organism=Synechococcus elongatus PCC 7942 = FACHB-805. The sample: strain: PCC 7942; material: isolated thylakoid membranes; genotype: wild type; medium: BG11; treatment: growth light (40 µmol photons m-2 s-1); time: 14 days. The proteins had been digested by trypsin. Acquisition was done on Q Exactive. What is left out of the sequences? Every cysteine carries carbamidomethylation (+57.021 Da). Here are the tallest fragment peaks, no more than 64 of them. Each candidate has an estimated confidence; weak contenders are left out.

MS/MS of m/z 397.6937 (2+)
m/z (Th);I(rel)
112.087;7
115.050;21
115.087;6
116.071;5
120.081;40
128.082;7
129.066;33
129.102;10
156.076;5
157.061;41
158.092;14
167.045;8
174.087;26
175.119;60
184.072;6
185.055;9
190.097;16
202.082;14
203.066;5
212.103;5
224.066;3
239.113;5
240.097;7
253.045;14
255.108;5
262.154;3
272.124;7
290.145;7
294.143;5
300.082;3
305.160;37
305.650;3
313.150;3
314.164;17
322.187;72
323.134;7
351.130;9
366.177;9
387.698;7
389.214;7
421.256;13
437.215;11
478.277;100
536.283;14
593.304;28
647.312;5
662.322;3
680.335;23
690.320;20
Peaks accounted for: 175.119: y(1) +R, 322.187: y(2) +F, 421.256: y(3) +V, 478.277: y(4) +G, 593.304: y(5) +D, 680.335: y(6) +S, 202.082: b(2) +NS, 158.092: y(1)-NH3, 305.160: y(2)-NH3, 662.322: y(6)-H2O, 184.072: b(2)-H2O, 185.055: b(2)-NH3, 300.082: b(3)-NH3, 174.087: a(2), 203.066: int(SD), 272.124: int(DGV), 112.087: R-NH3 immonium, 120.081: F immonium
ID: NSDGVFR, probability 99%
Modifications: none
Error: +1.2 ppm
Intensity explained: 59%
Bonds covered: 6 of 6
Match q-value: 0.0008
Source protein: Photosystem II CP47 reaction center protein (psbB, P31094)
Location: 438-444
Taxon: Synechococcus elongatus
Neutral mass: 793.373 Da
Peptide ends: one end was not made by the enzyme